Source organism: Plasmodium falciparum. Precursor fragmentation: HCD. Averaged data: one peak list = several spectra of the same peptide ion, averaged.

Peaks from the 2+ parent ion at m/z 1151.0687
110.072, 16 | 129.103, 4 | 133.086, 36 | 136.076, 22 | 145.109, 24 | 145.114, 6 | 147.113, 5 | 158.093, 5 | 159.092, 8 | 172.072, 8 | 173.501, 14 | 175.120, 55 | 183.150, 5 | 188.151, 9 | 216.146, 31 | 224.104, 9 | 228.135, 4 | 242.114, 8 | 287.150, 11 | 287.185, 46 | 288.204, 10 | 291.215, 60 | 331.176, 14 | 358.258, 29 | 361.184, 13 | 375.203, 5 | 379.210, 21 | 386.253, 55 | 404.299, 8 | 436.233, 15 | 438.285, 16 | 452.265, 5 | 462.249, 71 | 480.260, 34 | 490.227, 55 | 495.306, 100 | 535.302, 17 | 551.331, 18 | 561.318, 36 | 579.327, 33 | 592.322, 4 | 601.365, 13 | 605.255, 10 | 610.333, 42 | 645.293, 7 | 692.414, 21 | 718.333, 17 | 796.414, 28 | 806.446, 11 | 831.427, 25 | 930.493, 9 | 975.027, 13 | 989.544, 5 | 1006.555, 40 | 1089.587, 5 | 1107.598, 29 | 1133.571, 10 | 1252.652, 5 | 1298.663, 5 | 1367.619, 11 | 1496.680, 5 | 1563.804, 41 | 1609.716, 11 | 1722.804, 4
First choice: (itraq4)-AYTVLNQC(cam)NYVILDEADR
Confidence: 0.99
Lower-ranked matches: none in contention
Theoretical neutral mass: 2300.1229 Da
Cleavages seen: 14 of 17
Stretches of unproven order: C8-Y10, A16-D17
Interpreted peaks:
mz,ion
136.076,immonium Y
145.109,cleaved tag
158.093,y1-NH3
175.120,y1
188.151,a1
216.146,b1
361.184,y3
379.210,b2
452.265,a3
462.249,b3-H2O
480.260,b3
490.227,y4
551.331,a4
561.318,b4-H2O
579.327,b4
605.255,y5
692.414,b5
718.333,y6
806.446,b6
831.427,y7
930.493,y8
1367.619,y11
1609.716,y13
1722.804,y14